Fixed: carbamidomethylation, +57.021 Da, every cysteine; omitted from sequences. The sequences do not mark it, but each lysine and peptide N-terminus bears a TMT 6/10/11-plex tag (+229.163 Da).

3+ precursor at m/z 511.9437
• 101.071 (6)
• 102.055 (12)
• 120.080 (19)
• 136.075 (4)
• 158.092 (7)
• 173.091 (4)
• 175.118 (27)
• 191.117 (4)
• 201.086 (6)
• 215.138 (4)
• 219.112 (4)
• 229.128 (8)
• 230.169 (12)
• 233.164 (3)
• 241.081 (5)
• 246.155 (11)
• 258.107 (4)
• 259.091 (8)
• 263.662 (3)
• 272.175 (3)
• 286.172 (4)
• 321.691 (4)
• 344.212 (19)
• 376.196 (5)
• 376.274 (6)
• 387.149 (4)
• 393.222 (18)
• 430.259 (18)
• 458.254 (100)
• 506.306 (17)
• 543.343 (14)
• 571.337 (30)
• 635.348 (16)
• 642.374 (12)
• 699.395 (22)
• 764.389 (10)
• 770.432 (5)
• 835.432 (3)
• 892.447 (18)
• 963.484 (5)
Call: NNLAGAEELFAR [0.99]
Modifications: only the fixed ones | Elemental formula: C64[13C]4H109N18[15N]O21 | Intensity explained: 92% | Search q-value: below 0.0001 | Residues the ladder does not order: none
Peak assignments: 102.06: immonium E, 120.08: immonium F, 158.09: y1-NH3, 173.09: int(AE-CO), 175.12: y1, 191.12: int(FA-CO), 201.09: int(AE), 219.11: int(FA), 229.13: y2-NH3, 230.17: intact tag, 241.08: int(EE-H2O), 246.16: y2, 258.11: int(GAE), 259.09: int(EE), 344.21: b1, 376.20: y3-NH3, 387.15: int(GAEE), 393.22: y3, 430.26: a2, 458.25: b2, 506.31: y4, 543.34: a3, 571.34: b3, 635.35: y5, 642.37: b4, 699.40: b5, 764.39: y6, 770.43: b6, 835.43: y7, 892.45: y8, 963.48: y9

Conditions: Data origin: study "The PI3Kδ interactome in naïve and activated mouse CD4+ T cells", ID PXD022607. Organism(s): Mus musculus. Conditions of this sample: material: CD4+ T cell blasts; extract: streptavidin affinity purification; mixed: p110δ-AviTag vs control pull-down, unstimulated vs TCR-stimulated. Digestion enzyme: trypsin. Instrument used: Q Exactive Plus. Fragmentation used: HCD.